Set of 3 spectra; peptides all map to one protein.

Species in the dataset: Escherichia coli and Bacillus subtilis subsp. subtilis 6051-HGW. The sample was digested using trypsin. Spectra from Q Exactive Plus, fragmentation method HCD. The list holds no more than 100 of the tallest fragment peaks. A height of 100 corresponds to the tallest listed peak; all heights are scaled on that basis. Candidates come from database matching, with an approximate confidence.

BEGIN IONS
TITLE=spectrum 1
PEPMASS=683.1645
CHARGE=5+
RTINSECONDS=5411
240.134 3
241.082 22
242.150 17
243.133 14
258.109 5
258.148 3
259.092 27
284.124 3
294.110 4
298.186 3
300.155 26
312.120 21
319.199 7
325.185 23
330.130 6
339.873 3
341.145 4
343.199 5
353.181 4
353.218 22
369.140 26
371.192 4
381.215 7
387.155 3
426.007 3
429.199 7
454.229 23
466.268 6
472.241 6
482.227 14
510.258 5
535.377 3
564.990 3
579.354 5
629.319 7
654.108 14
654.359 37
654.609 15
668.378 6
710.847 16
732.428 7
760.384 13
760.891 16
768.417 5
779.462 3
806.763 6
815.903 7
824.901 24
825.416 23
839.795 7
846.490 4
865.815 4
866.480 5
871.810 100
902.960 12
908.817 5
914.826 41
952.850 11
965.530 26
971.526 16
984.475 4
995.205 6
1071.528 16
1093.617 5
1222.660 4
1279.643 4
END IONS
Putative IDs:
  AVEEAGIEPVDRPEIDVEKIEKGESLIFTAK, probability 99%
Assignments:
m/z 242.150: internal-AGI
m/z 258.109: internal-EAG
m/z 300.155: b3
m/z 312.120: internal-EEA-H2O
m/z 319.199: y3
m/z 330.130: internal-EEA
m/z 371.192: internal-EAGI
m/z 429.199: b4
m/z 466.268: y4
m/z 472.241: internal-DVEK
m/z 482.227: b5-H2O
m/z 579.354: y5
m/z 668.378: y12++
m/z 732.428: y13++
m/z 779.462: y7
m/z 846.490: y15++
m/z 871.810: y23+++
m/z 914.826: y24+++
m/z 965.530: y9
m/z 971.526: y26+++
m/z 995.205: y27+++
m/z 1093.617: y10
m/z 1222.660: y11

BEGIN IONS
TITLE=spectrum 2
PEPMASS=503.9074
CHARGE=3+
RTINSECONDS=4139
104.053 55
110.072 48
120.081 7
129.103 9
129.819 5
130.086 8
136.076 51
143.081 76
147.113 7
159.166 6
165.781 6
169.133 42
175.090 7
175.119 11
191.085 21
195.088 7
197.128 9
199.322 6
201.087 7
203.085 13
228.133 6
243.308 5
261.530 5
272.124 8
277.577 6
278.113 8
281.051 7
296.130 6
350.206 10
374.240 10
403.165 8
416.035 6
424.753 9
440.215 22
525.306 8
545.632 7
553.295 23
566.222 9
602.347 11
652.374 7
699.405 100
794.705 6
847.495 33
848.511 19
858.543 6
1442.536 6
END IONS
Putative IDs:
  MAEAYNMPVENIK, probability 99%
Assignments:
m/z 104.053: imm(M)
m/z 129.103: y1-H2O
m/z 130.086: y1-NH3
m/z 136.076: imm(Y)
m/z 147.113: y1
m/z 175.090: a2
m/z 203.085: b2
m/z 272.124: internal-AEA
m/z 350.206: y6++
m/z 374.240: y3
m/z 403.165: b4
m/z 440.215: internal-PVEN
m/z 553.295: internal-PVENI
m/z 566.222: b5
m/z 602.347: y5
m/z 699.405: y6

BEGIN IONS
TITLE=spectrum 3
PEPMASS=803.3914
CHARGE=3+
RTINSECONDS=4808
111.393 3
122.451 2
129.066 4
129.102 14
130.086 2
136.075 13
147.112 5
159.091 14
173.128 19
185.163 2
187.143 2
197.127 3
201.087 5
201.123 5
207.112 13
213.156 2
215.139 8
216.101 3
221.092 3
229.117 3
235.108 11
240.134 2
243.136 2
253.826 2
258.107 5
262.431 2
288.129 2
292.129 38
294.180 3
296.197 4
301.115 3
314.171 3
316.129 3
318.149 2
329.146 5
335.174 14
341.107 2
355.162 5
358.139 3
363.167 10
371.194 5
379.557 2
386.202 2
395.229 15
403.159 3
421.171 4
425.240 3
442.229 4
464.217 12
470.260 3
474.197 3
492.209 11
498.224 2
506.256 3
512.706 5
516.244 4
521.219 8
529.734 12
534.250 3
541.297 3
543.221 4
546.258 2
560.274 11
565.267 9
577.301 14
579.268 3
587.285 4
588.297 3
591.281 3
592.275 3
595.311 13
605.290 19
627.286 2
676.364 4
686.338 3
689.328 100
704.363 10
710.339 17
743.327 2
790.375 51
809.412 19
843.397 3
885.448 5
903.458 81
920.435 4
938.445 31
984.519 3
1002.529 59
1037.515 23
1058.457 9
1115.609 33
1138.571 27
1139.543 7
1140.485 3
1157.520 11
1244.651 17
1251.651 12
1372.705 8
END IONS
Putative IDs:
  WEKQEGNEGVLTVEVDAETFK, probability 99%
Assignments:
m/z 129.102: y1-H2O
m/z 130.086: y1-NH3
m/z 147.112: y1
m/z 159.091: imm(W)
m/z 288.129: a2
m/z 294.180: y2
m/z 301.115: internal-EGN
m/z 316.129: b2
m/z 358.139: internal-GNEG
m/z 386.202: internal-EKQ
m/z 395.229: y3
m/z 492.209: b8-H2O++
m/z 506.256: y4-H2O
m/z 521.219: b9-NH3++
m/z 529.734: b9++
m/z 577.301: y5-H2O
m/z 579.268: b10++
m/z 595.311: y5
m/z 627.286: b11-NH3++
m/z 686.338: b12++
m/z 704.363: y13++
m/z 710.339: y6
m/z 809.412: y7
m/z 920.435: y8-H2O
m/z 938.445: y8
m/z 1037.515: y9
m/z 1058.457: b9
m/z 1138.571: y10
m/z 1140.485: b10-NH3
m/z 1157.520: b10
m/z 1251.651: y11
Looks chimeric with: AYGAELVLTPGAEGMK/2 at m/z 803.91, with b2 235.108, b3 292.129, y3 335.174, b4 363.167, y4 464.217, y6 592.275, b6 605.290, y7 689.328, y8 790.375, y9 903.458, y10 1002.529, y12 1244.651

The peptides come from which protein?
Trigger factor (tig, P80698, Bacillus subtilis).

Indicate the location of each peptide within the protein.
WEKQEGNEGVLTVEVDAETFK (5-25), AVEEAGIEPVDRPEIDVEKIEKGESLIFTAK (79-109), MAEAYNMPVENIK (386-398).

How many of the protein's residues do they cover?
65/424 residues (15%).